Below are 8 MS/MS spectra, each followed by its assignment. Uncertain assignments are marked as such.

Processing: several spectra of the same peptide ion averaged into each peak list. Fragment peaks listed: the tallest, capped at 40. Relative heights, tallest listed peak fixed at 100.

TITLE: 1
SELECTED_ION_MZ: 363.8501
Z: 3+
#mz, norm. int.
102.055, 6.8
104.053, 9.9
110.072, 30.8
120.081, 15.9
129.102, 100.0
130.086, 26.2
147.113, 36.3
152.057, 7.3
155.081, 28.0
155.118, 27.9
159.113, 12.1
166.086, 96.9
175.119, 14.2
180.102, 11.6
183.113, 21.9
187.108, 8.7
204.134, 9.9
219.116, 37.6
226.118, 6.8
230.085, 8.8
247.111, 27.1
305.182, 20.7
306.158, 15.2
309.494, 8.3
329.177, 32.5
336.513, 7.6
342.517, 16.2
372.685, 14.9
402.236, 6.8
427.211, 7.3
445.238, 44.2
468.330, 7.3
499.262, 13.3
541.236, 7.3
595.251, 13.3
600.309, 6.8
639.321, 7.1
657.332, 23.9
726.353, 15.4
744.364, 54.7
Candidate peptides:
* VM(ox)VSGTGHTGK	99%
Matched peaks: y1 at 147.113 | y2 at 204.134 | y3 at 305.182 | y5 at 499.262 | y6 at 600.309 | y7 at 657.332 | y8 at 744.364 | y8++ at 372.685 | b2 at 247.111 | y1-H2O at 129.102 | y1-NH3 at 130.086 | y2-NH3 at 187.108 | y7-H2O at 639.321 | y8-H2O at 726.353 | b2-CH4SO at 183.113 | a2 at 219.116 | prec-CH4SO+++ at 342.517 | Imm-M at 104.053 | Imm-H at 110.072

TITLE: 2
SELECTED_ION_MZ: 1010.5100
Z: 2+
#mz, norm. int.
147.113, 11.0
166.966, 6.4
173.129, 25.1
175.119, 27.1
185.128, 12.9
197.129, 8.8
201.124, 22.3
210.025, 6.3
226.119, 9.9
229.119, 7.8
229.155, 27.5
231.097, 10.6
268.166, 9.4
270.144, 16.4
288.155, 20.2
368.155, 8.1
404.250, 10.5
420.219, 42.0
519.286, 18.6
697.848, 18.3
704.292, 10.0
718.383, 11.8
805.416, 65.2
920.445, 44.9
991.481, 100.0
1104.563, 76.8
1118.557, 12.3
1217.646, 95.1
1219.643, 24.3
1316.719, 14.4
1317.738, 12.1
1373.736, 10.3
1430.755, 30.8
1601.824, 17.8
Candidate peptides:
* TVSMGNGGVLLADSGAAVSGTR	99%
Matched peaks: y1 at 175.119 | y4 at 420.219 | y5 at 519.286 | y8 at 718.383 | y9 at 805.416 | y10 at 920.445 | y11 at 991.481 | y12 at 1104.563 | y13 at 1217.646 | y14 at 1316.719 | y15 at 1373.736 | y16 at 1430.755 | y18 at 1601.824 | b2 at 201.124 | b3 at 288.155 | b3-H2O at 270.144 | a2 at 173.129 | int LA at 185.128 | y14 iso1 at 1317.738

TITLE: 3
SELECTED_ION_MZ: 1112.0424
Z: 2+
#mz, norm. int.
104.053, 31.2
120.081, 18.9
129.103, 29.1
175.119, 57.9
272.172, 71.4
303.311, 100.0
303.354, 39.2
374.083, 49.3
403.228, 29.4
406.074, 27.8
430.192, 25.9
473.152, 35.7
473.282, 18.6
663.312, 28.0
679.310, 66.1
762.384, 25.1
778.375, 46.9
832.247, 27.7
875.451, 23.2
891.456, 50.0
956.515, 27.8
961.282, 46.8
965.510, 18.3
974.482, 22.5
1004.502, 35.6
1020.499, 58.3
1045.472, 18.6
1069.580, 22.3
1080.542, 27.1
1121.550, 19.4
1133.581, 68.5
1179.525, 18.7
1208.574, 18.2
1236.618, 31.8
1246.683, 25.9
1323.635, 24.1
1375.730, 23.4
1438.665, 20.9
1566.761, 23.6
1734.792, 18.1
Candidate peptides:
* VSN(deam)ELLQDSGVDIESYLANR	90%
Matched peaks: y1 at 175.119 | y4 at 473.282 | y8 at 965.510 | y9 at 1080.542 | y11 at 1236.618 | y12 at 1323.635 | y13 at 1438.665 | y14 at 1566.761

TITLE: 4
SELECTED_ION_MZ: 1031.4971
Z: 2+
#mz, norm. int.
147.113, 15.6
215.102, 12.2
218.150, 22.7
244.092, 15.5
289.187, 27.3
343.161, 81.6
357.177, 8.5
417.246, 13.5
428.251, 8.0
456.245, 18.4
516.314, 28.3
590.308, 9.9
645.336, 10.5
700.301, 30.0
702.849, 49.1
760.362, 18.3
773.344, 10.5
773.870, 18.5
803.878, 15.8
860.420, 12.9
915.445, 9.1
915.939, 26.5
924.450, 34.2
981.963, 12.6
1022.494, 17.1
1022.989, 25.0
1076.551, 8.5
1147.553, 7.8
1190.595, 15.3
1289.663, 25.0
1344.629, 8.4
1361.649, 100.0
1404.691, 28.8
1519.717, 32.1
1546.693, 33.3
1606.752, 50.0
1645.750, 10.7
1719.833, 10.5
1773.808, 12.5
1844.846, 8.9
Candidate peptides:
* VDQLSN(deam)DVNAMRSDVQAAK	99%
Matched peaks: y1 at 147.113 | y2 at 218.150 | y3 at 289.187 | y4 at 417.246 | y5 at 516.314 | y10 at 1076.551 | y11 at 1190.595 | y12 at 1289.663 | y12++ at 645.336 | y13 at 1404.691 | y13++ at 702.849 | y14 at 1519.717 | y14++ at 760.362 | y15 at 1606.752 | y15++ at 803.878 | y16 at 1719.833 | y16++ at 860.420 | y17++ at 924.450 | y18++ at 981.963 | b2 at 215.102 | b3 at 343.161 | b4 at 456.245 | b12 at 1344.629 | b14 at 1546.693 | b15 at 1645.750 | b16 at 1773.808 | b17 at 1844.846 | y17-H2O++ at 915.445 | y17-NH3++ at 915.939 | a4 at 428.251 | prec-H2O++ at 1022.494 | prec-NH3++ at 1022.989 | int DQ at 244.092 | int DQL at 357.177

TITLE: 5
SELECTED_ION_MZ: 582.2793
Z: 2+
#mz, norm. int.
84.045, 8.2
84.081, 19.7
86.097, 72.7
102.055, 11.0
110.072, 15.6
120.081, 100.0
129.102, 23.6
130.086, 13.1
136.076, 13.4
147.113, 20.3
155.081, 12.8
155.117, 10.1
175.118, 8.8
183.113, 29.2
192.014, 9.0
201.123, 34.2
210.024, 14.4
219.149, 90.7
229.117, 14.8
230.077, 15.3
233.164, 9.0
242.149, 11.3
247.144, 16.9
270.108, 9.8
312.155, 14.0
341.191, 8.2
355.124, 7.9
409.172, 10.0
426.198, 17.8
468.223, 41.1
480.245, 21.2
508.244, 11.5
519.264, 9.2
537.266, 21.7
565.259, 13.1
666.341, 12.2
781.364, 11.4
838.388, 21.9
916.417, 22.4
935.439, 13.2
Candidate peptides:
* VEPGDFC(cam)IAR	99%
Matched peaks: y1 at 175.118 | y4 at 519.264 | y5 at 666.341 | y6 at 781.364 | y7 at 838.388 | y8 at 935.439 | y8++ at 468.223 | b2 at 229.117 | a2 at 201.123 | int PG at 155.081 | int PGD at 270.108 | Imm-E-H2O at 84.045 | Imm-L/I at 86.097 | Imm-E at 102.055 | Imm-F at 120.081

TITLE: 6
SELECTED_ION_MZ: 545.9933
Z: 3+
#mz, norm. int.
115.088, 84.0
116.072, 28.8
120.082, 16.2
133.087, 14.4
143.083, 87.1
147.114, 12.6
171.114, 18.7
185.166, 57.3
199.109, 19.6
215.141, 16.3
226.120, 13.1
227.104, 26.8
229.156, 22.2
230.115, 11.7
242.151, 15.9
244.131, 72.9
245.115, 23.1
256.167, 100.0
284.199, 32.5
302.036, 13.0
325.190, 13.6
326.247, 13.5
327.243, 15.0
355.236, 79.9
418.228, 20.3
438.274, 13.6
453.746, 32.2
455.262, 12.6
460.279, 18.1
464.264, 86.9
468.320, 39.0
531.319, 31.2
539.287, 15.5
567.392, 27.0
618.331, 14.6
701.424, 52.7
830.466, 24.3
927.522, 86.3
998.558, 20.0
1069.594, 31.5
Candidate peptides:
* VGVVLVVTLSHNSRR	90%
Matched peaks: y9 at 1069.594 | b3 at 256.167 | b4 at 355.236 | b5 at 468.320 | b6 at 567.392 | a4 at 327.243

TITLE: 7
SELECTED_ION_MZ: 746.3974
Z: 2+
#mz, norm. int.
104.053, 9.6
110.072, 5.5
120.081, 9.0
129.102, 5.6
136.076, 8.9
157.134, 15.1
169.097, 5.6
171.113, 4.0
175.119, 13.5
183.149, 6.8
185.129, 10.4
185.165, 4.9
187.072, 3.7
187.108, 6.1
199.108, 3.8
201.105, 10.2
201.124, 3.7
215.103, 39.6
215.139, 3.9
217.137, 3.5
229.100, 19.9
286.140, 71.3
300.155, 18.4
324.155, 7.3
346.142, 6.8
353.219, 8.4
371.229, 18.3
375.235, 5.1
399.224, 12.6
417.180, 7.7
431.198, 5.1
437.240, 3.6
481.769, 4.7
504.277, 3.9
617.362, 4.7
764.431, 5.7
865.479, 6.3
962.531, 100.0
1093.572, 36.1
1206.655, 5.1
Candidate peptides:
* VDAIMPTFIETVR	70%
* VN(deam)AIMPTFIETVR	20%
Matched peaks (top candidate): y1 at 175.119 | y3 at 375.235 | y4 at 504.277 | y5 at 617.362 | y6 at 764.431 | y7 at 865.479 | y8 at 962.531 | y8++ at 481.769 | y9 at 1093.572 | y10 at 1206.655 | b2 at 215.103 | b3 at 286.140 | b4 at 399.224 | a2 at 187.108 | a4 at 371.229 | int AI-CO at 157.134 | int PT-CO at 171.113 | int AI at 185.129 | int DA at 187.072 | int PT at 199.108 | int MP-CO at 201.105 | int TV at 201.124 | int MP at 229.100 | int DAI at 300.155 | int DAIM at 431.198 | Imm-M at 104.053 | Imm-F at 120.081

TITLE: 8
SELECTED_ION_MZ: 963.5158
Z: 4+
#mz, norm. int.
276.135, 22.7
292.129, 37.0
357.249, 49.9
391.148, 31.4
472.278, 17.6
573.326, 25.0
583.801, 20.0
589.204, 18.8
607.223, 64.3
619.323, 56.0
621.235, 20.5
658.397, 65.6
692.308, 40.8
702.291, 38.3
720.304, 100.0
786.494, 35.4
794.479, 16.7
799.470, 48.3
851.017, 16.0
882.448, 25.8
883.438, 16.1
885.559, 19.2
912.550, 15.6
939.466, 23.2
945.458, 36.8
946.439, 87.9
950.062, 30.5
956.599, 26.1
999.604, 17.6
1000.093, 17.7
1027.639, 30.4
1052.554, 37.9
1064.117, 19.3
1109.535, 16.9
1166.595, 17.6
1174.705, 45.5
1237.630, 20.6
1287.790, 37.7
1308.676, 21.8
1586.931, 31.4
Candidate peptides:
* VAALHDQFGINAAESAQ(deam)EVAQIADIIFAAVKPGIMIK	85%
Matched peaks: y6 at 658.397 | y7 at 786.494 | y8 at 885.559 | y9 at 956.599 | y10 at 1027.639 | y11 at 1174.705 | y12 at 1287.790 | y15 at 1586.931 | y18++ at 950.062 | y19++ at 999.604 | y20++ at 1064.117 | b8 at 882.448 | b9 at 939.466 | b10 at 1052.554 | b11 at 1166.595 | b11++ at 583.801 | b12 at 1237.630 | b12++ at 619.323 | b13 at 1308.676 | int QF at 276.135 | b8 iso1 at 883.438 | y19++ iso1 at 1000.093

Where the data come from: The sample was obtained from Escherichia coli. The fragmentation method was HCD.